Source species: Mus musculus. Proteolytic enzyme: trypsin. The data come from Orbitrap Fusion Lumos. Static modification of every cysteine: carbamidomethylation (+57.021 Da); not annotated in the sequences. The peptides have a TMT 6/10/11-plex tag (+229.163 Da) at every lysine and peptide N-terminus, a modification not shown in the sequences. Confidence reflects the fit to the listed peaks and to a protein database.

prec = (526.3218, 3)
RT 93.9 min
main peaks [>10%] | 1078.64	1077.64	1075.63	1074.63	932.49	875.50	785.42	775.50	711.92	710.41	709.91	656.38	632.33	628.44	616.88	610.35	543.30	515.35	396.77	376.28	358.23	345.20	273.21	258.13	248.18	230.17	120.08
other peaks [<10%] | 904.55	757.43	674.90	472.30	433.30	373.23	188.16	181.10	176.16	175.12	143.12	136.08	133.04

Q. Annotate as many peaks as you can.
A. y1 = 376.28 | y4^2 = 396.77 | y8^2 = 616.88 | b1 = 345.20 | b3 = 543.30 | b4 = 656.38 | b5 = 785.42 | b6 = 932.49 | y2-NH3 = 515.35 | y3-NH3 = 628.44 | y4-NH3 = 775.50 | y5-NH3 = 904.55 | a5 = 757.43 | F immonium = 120.08 | cleaved tag = 230.17

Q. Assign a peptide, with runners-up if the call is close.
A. {"DPTLEFLRK": "firm"}

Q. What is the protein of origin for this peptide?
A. Mitochondrial 2-oxodicarboxylate carrier (Slc25a21, Q8BZ09), residues 201 to 209.

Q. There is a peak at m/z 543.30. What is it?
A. You are looking at b3 at m/z 543.30, which corresponds to the first 3 residues (DPT), charge 1+.

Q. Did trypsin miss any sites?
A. The chain stayed uncut after R8, which makes 1.